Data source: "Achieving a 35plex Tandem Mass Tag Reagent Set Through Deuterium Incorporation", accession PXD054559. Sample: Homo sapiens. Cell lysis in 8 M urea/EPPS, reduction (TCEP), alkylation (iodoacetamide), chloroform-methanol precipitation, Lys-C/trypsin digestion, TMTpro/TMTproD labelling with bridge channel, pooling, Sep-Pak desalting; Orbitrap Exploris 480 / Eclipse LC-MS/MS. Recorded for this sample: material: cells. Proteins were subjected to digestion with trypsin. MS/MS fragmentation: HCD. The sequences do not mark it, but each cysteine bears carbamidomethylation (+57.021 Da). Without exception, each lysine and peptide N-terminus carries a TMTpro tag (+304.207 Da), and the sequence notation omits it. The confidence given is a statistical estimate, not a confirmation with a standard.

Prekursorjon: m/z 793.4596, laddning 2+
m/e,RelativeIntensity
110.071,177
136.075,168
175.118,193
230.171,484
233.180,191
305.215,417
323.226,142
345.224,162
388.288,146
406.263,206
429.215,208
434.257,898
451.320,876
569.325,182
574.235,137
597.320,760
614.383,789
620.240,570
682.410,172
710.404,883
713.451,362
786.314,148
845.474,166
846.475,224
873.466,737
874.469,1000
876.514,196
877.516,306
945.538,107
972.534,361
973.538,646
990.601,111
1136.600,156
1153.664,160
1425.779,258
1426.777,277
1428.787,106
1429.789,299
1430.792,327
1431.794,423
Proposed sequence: EYLYVYK (prob. 0.99)
Chemical formula: C65[13C]14H118N10[15N]4O19
Calculated mass: 1584.9049 Da
Intensity explained: 51%
Backbone bonds with an ion: 6 of 6
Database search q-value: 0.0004
Species: Homo sapiens
Residues the ladder does not order: none
Peak assignments: 434.257 b1, 710.404 b3, 451.320 y1, 614.383 y2, 597.320 b2, 873.466 b4, 305.215 tag ion, 713.451 y3, 972.534 b5, 406.263 a1, 876.514 y4, 569.325 a2, 682.410 a3, 136.075 imm. Y, 845.474 a4